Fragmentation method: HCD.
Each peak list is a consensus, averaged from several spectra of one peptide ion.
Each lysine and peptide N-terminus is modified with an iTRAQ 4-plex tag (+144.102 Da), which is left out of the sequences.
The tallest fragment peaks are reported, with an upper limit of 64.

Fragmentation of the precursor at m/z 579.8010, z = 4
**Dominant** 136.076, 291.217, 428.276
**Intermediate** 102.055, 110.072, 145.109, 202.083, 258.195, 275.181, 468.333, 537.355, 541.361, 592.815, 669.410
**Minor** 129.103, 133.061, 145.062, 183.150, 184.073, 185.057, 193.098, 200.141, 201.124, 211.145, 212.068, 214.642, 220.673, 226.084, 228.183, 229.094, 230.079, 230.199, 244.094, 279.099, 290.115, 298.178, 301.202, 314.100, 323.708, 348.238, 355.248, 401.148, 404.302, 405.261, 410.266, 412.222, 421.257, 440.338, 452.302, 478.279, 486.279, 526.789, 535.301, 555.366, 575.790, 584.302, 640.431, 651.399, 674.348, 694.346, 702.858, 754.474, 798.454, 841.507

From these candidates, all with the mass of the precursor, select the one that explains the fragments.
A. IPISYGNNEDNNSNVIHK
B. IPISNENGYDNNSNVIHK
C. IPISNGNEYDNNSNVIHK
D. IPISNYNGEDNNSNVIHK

Answer: B

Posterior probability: 99%
Marked peaks:
291.217: y1 +K
428.276: y2 +H
214.642: y2 2+
541.361: y3 +I
640.431: y4 +V
754.474: y5 +N
841.507: y6 +S
421.257: y6 2+
478.279: y7 2+ +N
535.301: y8 2+ +N
592.815: y9 2+ +D
674.348: y10 2+ +Y
702.858: y11 2+ +G
258.195: b1 +I
355.248: b2 +P
468.333: b3 +I
555.366: b4 +S
669.410: b5 +N
798.454: b6 +E
410.266: y2-H2O
526.789: y8-NH3 2+
584.302: y9-NH3 2+
694.346: y11-NH3 2+
537.355: b4-H2O
651.399: b5-H2O
230.199: a1
440.338: a3
183.150: int(PI-CO)
184.073: int(SN-H2O)
201.124: int(IS)
202.083: int(SN)
211.145: int(PI)
226.084: int(NE-H2O)
229.094: int(NN)
230.079: int(DN)
244.094: int(NE)
279.099: int(YD)
298.178: int(PIS)
412.222: int(PISN)
102.055: Imm-E
110.072: Imm-H
136.076: Imm-Y
145.109: tag ion